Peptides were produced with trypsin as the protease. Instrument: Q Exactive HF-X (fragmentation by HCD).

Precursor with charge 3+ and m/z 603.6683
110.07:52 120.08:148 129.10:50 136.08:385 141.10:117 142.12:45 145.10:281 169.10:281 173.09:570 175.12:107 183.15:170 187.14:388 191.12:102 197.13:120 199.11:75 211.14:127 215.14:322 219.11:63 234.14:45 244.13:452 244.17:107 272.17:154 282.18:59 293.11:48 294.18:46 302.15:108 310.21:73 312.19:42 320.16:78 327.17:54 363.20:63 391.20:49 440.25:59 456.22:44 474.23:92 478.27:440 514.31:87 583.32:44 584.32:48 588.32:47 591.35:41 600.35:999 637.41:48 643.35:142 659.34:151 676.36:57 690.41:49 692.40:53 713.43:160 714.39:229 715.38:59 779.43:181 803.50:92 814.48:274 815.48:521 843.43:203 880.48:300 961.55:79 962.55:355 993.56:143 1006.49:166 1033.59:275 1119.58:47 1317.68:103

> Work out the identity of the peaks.
175.12 (y1 +R); 272.17 (y2 +P); 514.31 (y3 +K(+114.04)); 643.35 (y4 +E); 714.39 (y5 +A); 843.43 (y6 +E); 1006.49 (y7 +Y); 1119.58 (y8 +L); 1317.68 (y10 +PT); 659.34 (y10^2); 169.10 (b2 +AP); 282.18 (b3 +I); 690.41 (b7); 803.50 (b8 +L); 141.10 (a2); 294.18 (int LPT-H2O); 312.19 (int LPT); 136.08 (Y immonium)

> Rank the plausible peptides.
APIPLPTLYEAEK(+114.04)PR
Confidence in the match: high
Close rivals: none
Likely interfering peptide: LTITSTIPFSK (2+, m/z 604.35): 215.14 (b2); 234.14 (y2); 478.27 (y4); 591.35 (y5); 692.40 (y6); 779.43 (y7); 880.48 (y8); 993.56 (y9)